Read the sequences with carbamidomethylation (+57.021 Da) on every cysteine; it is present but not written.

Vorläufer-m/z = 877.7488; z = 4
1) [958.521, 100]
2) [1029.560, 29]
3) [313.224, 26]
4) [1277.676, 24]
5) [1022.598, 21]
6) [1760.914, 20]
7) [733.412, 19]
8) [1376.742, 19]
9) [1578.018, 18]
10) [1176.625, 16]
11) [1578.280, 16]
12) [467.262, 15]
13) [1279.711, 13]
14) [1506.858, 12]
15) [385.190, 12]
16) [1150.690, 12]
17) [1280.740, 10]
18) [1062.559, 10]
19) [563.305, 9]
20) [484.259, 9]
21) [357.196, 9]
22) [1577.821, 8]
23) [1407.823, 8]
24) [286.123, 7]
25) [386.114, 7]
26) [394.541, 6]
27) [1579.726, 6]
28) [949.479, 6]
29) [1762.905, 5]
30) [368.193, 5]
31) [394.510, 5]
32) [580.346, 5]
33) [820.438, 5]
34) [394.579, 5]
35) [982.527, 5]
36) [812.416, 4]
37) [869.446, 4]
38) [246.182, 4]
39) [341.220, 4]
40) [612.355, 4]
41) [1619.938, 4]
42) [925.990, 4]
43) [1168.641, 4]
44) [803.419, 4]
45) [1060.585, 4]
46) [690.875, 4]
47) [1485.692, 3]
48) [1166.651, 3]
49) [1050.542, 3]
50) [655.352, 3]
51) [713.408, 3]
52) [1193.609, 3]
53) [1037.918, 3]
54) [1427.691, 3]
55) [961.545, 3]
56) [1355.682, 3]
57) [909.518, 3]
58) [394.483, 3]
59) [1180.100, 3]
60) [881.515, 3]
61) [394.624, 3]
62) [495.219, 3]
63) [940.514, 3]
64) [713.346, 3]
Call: IGGIGTVPVGRVETGIIKPGMVVTFAPQGLSTEVK
ID confidence: 90%
PTMs: none
Formula: C158H267N41O46S
Mass error: +3.6 ppm
Backbone bonds with an ion: 12 of 34
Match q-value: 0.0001
Stretches of unproven order: I1-I4, G5-I16, P19-V22, P27-Q28, G29-L30, S31-E33, V34-K35
Ions assigned: {"y2": 246.182, "internal PGM": 286.123, "a4": 313.224, "b4": 341.220, "internal PGMV": 385.190, "internal PGMVV": 484.259, "y5": 563.305, "b7-H2O": 580.346, "y7": 733.412, "y9-H2O": 940.514, "y9": 958.521, "y10": 1029.560, "y11": 1176.625, "y12": 1277.676, "y13": 1376.742, "b16": 1506.858, "b17": 1619.938, "y17": 1760.914}

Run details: Species of origin: Schistosoma mansoni. Conditions of this sample: material: esophageal fragment; time: adult, 45 days after mouse infection. Proteins were digested with trypsin.